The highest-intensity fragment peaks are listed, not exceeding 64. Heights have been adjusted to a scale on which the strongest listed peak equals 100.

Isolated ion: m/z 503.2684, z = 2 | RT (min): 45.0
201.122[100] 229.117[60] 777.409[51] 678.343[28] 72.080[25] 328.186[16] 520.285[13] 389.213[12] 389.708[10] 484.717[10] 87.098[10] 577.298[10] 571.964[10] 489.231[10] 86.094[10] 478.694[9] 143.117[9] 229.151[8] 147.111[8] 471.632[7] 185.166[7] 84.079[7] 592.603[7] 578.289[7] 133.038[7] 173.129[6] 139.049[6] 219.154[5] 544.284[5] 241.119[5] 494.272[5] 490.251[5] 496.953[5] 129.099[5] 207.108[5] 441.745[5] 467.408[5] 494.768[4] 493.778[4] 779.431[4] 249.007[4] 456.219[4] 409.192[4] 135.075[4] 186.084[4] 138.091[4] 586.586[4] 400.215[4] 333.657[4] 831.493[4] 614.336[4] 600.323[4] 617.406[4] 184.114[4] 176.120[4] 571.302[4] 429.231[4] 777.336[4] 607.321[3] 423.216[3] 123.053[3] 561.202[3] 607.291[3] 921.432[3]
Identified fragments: 147.111: y1 +K | 423.216: y3 +FE | 520.285: y4 +P | 577.298: y5 +G | 678.343: y6 +T | 777.409: y7 +V | 389.213: y7++ | 229.117: b2 +DI | 328.186: b3 +V | 429.231: b4 +T | 201.122: a2 | 72.080: immonium V | 86.094: immonium L/I
Proposed sequence: DIVTGPFEK, 99%
Mods: none; Precursor error: +4.4 ppm; Cleavages seen: 6 of 8; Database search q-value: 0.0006; Observed mass: 1004.522 Da; Residues the ladder does not order: D1-I2, F7-E8

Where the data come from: The origin of the sample is Morus alba. Conditions of this sample: material: suspension culture cells; extract: total protein, phenol extraction, tryptic digest. The protease here was trypsin. Instrument: 6550 iFunnel Q-TOF LC/MS; fragmentation: CID.